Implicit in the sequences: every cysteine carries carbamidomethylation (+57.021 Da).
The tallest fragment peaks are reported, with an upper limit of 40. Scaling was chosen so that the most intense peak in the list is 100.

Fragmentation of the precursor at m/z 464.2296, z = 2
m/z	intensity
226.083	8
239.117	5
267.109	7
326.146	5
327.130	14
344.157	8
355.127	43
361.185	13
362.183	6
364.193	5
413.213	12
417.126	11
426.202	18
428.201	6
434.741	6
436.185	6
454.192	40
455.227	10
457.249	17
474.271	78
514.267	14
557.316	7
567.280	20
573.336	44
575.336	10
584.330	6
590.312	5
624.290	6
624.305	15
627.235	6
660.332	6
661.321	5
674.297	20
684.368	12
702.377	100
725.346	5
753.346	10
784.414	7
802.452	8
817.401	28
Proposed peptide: (pyro)-QNEVLEGR
Certainty: 0.98
Mods: cyclisation to pyroglutamate on the N-terminus
Elemental formula: C38H62N12O15
Theoretical neutral mass: 926.4458 Da
Cleavages seen: 5 of 7
Order not fixed by the main ion series: Q1-N2, E6-G7
Annotated peaks:
b2: 226.083
a3: 327.130
y3-NH3: 344.157
b3: 355.127
y3: 361.185
a4: 426.202
b4-H2O: 436.185
b4: 454.192
precursor-H2O^2: 455.227
y4: 474.271
b5: 567.280
y5: 573.336
y6-H2O: 684.368
y6: 702.377
a7: 725.346
b7: 753.346

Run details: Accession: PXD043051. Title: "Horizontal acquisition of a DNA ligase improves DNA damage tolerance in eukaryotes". Organism of origin: Adineta vaga. The sample: material: whole animal soluble protein extract. Proteins were digested with trypsin. Measured on timsTOF Pro.